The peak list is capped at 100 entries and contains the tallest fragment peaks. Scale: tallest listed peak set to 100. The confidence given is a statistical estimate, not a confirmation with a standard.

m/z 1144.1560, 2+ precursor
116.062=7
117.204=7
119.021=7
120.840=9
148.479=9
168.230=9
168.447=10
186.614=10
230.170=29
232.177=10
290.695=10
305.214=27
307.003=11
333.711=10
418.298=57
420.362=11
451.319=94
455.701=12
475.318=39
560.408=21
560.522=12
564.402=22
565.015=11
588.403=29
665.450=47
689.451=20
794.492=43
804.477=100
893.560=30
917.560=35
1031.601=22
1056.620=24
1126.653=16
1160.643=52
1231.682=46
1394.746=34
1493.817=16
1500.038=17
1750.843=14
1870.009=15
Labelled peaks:
y1 451.319
y2 564.402
y3 665.450
y4 794.492
y5 893.560
y6 1056.620
y14 1870.009
b1 418.298
b2 475.318
b3 588.403
b4 689.451
b5 804.477
b6 917.560
b7 1031.601
b8 1160.643
b9 1231.682
b10 1394.746
b11 1493.817
a3 560.408
tag ion 305.214
ID: (tmtpro)-LGLTDINEAYVETLK(tmtpro) 99%
Mods: a TMTpro tag on the N-terminus and a TMTpro tag on K15
Formula: C91[13C]14H173N19[15N]4O32
Calculated monoisotopic mass: 2286.2968 Da
Error: +0.3 ppm
Share of listed intensity explained: 77%
Neutral mass: 2286.297 Da

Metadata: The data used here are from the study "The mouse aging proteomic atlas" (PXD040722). The biological source of the sample is Mus musculus. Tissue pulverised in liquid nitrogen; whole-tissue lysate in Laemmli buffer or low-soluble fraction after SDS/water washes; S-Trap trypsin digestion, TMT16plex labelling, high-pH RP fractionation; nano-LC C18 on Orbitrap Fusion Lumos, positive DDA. Conditions of this sample: strain: C57BL/6J; genotype: wild type; mixed in run: ages 6, 15, 24 and 30 months. Proteins were subjected to digestion with trypsin. Instrument for these spectra: Orbitrap Fusion Lumos.